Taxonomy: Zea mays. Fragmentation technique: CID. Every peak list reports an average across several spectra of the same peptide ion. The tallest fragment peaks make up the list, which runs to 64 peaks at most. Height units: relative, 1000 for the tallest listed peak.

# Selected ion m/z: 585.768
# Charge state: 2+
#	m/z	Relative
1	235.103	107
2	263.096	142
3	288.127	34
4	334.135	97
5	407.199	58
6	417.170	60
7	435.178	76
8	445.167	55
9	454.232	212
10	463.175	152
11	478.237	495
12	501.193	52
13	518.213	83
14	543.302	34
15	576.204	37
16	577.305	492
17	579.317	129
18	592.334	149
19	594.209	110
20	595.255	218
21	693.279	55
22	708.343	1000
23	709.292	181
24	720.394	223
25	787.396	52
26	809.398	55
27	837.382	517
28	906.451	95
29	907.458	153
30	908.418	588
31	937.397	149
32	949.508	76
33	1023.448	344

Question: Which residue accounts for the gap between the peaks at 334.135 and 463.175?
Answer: Measured gap 129.040 versus residue mass 129.043: a match to glutamate (E).

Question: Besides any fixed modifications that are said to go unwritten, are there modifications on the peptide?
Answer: No, none to report.

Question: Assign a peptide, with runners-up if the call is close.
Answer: FDAEMVAMTR - 99%

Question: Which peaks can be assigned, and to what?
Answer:
407.199: y3 +MTR
478.237: y4 +A
577.305: y5 +V
708.343: y6 +M
837.382: y7 +E
908.418: y8 +A
1023.448: y9 +D
263.096: b2 +FD
334.135: b3 +A
463.175: b4 +E
594.209: b5 +M
693.279: b6 +V
445.167: b4-H2O
576.204: b5-H2O
235.103: a2
435.178: a4

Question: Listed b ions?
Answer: b2, b3, b4, b5 and b6.

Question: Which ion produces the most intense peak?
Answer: The peak at m/z 708.343 is assigned to y6, which represents the last 6 residues (MVAMTR), charge 1+.

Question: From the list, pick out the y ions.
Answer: y3, y4, y5, y6, y7, y8 and y9.